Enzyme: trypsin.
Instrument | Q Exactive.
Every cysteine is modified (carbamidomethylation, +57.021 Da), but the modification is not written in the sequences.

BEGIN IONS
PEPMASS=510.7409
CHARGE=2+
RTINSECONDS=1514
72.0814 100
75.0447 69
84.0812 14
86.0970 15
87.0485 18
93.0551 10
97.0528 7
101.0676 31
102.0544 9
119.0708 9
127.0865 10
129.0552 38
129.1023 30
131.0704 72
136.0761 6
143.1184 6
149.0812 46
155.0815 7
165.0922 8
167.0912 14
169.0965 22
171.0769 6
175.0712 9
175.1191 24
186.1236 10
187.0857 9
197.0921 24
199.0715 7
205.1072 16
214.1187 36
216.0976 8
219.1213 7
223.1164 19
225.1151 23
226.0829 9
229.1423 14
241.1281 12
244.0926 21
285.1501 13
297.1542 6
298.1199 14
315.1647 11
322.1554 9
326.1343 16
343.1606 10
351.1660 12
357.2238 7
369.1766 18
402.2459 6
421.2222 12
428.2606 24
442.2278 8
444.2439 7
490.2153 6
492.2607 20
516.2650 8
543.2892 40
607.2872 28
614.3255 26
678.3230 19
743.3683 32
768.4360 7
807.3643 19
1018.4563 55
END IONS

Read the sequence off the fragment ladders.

With a charge of 2+, the precursor at m/z 510.7409 amounts to 1019.467 Da as a neutral molecule.

y fragments, read from the C-terminus, starting with one water and one proton (19.018):
y1 175.1191: +156.1013 = R
y2 322.1554: +147.0363 = M(+15.99)
y3 421.2222: +99.0668 = V
y4 492.2607: +71.0385 = A
y5 607.2872: +115.0265 = D
y6 678.3230: +71.0358 = A
y7 807.3643: +129.0413 = E
Last y ion to whole peptide (MH+): 213.11 = possibly G + R, or N + V

The b ladder begins at 1.007 (a proton) and is read from the N-terminus:
b2 214.1187: +213.1114 = possibly G + R, or N + V
b3 343.1606: +129.0419 = E

Partial sequence: [gap 213.1114]EADAVM[+15.9949]R.

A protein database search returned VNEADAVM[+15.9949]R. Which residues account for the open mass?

VN accounts for the 213.1114 gap (calc. 213.111).
Whole peptide: calculated 1019.471 Da, measured 1019.467.

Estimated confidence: 0.99
Marked peaks: 175.1191: y1 | 322.1554: y2 | 421.2222: y3 | 492.2607: y4 | 607.2872: y5 | 678.3230: y6 | 807.3643: y7 | 214.1187: b2 | 343.1606: b3 | 357.2238: y3-CH4SO | 428.2606: y4-CH4SO | 543.2892: y5-CH4SO | 614.3255: y6-CH4SO | 743.3683: y7-CH4SO | 197.0921: b2-NH3 | 326.1343: b3-NH3 | 186.1236: a2 | 315.1647: a3 | 72.0814: V immonium | 102.0544: E immonium